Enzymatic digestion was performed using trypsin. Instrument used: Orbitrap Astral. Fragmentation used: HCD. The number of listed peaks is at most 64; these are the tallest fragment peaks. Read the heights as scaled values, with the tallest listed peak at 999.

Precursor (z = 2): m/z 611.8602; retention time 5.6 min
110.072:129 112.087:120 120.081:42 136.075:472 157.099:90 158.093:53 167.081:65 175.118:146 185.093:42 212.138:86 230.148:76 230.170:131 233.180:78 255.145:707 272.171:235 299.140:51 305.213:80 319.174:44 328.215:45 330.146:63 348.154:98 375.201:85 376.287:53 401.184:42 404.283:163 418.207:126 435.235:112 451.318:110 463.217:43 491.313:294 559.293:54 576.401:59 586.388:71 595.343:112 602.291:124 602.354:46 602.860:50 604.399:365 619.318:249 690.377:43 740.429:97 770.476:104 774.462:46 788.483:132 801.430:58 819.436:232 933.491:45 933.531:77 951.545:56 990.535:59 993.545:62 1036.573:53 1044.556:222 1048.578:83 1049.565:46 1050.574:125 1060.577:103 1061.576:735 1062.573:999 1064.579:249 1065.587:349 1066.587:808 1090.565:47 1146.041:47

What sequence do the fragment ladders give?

From precursor m/z 611.8602 and charge 2+, the neutral mass comes to 1221.706 Da.

y ladder as read from the C-terminus, with water plus a proton (19.018) as the base:
y1 175.118: +156.100 = R
y2 272.171: +97.053 = P
y3 435.235: +163.064 = Y
y5 619.318: +184.083 = perhaps P + S (order unknown)
y7 819.436: +200.118 = perhaps L/I + S, or T + V (order unknown)
What is left from the last y ion to MH+: 403.28 = V with the terminal +304.21

The b-ion series, read from the N-terminus, with a start of 1.007 (one proton):
b1 404.283: +403.276 = V with the terminal +304.21
b2 491.313: +87.030 = S
b3 604.399: +113.086 = L/I
b5 788.483: +184.084 = perhaps P + S (order unknown)
b6 951.545: +163.062 = Y
Spacing between the final b ion and MH+ minus water: 253.16 = perhaps P + R (order unknown)

Partial sequence: [TMTpro]-VSL[184.084]YPR. Any L could be I.

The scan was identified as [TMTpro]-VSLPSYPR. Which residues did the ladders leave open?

- PS: calculated 184.085, observed 184.084
The whole peptide comes to 1221.704 Da, against 1221.706 measured.

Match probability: 99%
Fragment ions:
m/z 112.087: imm. R-NH3
m/z 136.075: imm. Y
m/z 158.093: y1-NH3
m/z 175.118: y1
m/z 255.145: y2-NH3
m/z 272.171: y2
m/z 305.213: whole tag
m/z 330.146: int. PSY-H2O
m/z 348.154: int. PSY
m/z 376.287: a1
m/z 404.283: b1
m/z 418.207: y3-NH3
m/z 435.235: y3
m/z 491.313: b2
m/z 576.401: a3
m/z 586.388: b3-H2O
m/z 602.291: y5-NH3
m/z 604.399: b3
m/z 619.318: y5
m/z 770.476: b5-H2O
m/z 788.483: b5
m/z 801.430: y7-H2O
m/z 819.436: y7
m/z 933.531: b6-H2O
m/z 951.545: b6